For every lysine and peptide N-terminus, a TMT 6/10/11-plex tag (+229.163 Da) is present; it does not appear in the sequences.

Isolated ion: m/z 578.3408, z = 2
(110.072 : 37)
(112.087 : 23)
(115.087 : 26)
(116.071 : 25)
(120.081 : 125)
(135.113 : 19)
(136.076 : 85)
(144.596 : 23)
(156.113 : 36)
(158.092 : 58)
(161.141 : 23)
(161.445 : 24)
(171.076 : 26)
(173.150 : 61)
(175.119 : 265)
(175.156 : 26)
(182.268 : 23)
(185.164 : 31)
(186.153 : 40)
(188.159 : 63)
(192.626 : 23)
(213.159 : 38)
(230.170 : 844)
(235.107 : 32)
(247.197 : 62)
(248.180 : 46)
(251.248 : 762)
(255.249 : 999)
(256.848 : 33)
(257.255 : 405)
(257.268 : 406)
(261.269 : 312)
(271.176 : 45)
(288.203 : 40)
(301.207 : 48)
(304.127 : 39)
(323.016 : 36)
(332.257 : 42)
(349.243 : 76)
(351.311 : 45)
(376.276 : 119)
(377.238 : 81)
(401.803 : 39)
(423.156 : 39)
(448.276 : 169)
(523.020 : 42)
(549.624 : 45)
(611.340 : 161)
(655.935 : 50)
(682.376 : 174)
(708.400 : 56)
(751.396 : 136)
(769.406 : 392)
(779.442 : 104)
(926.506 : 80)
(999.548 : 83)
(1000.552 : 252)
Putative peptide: FAYASVIR
Estimated confidence: 0.99
Modified residues: only the fixed ones; Monoisotopic mass: 1154.6651 Da; Mass error: +1.7 ppm; Bonds covered: 7 of 7; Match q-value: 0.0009; Source protein: quinol--cytochrome-c reductase (KIW84_033120, A0A9D4XW23); Location: 157-164; Species: Pisum sativum; Neutral mass: 1154.667 Da; Order not shown by the fragments: none
Interpreted peaks:
(110.072 : 37) = ?
(112.087 : 23) = imm R-17
(115.087 : 26) = ?
(116.071 : 25) = ?
(120.081 : 125) = imm F
(135.113 : 19) = ?
(136.076 : 85) = imm Y
(144.596 : 23) = ?
(156.113 : 36) = ?
(158.092 : 58) = y1-17
(161.141 : 23) = ?
(161.445 : 24) = ?
(171.076 : 26) = ?
(173.150 : 61) = ?
(175.119 : 265) = y1
(175.156 : 26) = ?
(182.268 : 23) = ?
(185.164 : 31) = ?
(186.153 : 40) = ?
(188.159 : 63) = ?
(192.626 : 23) = ?
(213.159 : 38) = ?
(230.170 : 844) = tag ion
(235.107 : 32) = ?
(247.197 : 62) = ?
(248.180 : 46) = ?
(251.248 : 762) = ?
(255.249 : 999) = ?
(256.848 : 33) = ?
(257.255 : 405) = ?
(257.268 : 406) = ?
(261.269 : 312) = ?
(271.176 : 45) = y2-17
(288.203 : 40) = y2
(301.207 : 48) = ?
(304.127 : 39) = ?
(323.016 : 36) = ?
(332.257 : 42) = ?
(349.243 : 76) = a1
(351.311 : 45) = ?
(376.276 : 119) = ?
(377.238 : 81) = b1
(401.803 : 39) = ?
(423.156 : 39) = ?
(448.276 : 169) = b2
(523.020 : 42) = ?
(549.624 : 45) = ?
(611.340 : 161) = b3
(655.935 : 50) = ?
(682.376 : 174) = b4
(708.400 : 56) = y6
(751.396 : 136) = b5-18
(769.406 : 392) = b5
(779.442 : 104) = y7
(926.506 : 80) = ?
(999.548 : 83) = ?
(1000.552 : 252) = ?

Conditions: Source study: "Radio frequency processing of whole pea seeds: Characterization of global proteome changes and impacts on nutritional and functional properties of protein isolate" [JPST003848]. Sample: Lathyrus oleraceus subsp. oleraceus. The sample: material: seed protein isolate. Digestion enzyme: trypsin. What were the spectra measured on? Q Exactive.